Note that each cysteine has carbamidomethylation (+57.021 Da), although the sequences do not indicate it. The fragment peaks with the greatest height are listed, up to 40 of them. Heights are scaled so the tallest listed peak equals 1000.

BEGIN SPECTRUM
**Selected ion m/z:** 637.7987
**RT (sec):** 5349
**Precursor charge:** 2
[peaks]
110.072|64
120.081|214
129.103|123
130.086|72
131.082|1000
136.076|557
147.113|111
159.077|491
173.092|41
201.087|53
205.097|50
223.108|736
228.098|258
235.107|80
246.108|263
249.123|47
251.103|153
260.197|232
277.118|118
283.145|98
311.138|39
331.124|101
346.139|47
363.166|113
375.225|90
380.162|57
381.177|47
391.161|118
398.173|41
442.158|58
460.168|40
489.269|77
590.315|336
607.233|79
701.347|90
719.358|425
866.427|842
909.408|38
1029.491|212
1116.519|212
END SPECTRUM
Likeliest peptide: SASYFETNDLK
Confidence: 99%
Next best: nothing close
Chemical formula: C56H83N13O21 | Theoretical neutral mass: 1273.5826 Da | Taxon: Helicobacter pylori | Measured neutral mass: 1273.583 Da
Marked peaks:
120.08,immonium F
129.10,y1-H2O
130.09,y1-NH3
131.08,a2
136.08,immonium Y
147.11,y1
159.08,b2
223.11,int(SY-CO)
228.10,b3-H2O
246.11,b3
249.12,int(FE-CO)
251.10,int(SY)
260.20,y2
277.12,int(FE)
283.15,int(YF-CO)
311.14,int(YF)
331.12,int(TND)
375.23,y3
380.16,int(SYF-H2O)
391.16,b4-H2O
398.17,int(SYF)
460.17,int(ETND)
489.27,y4
590.32,y5
701.35,y6-H2O
719.36,y6
866.43,y7
1029.49,y8
1116.52,y9

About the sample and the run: Sample conditions: organism: Helicobacter pylori. The enzyme used for digestion was trypsin.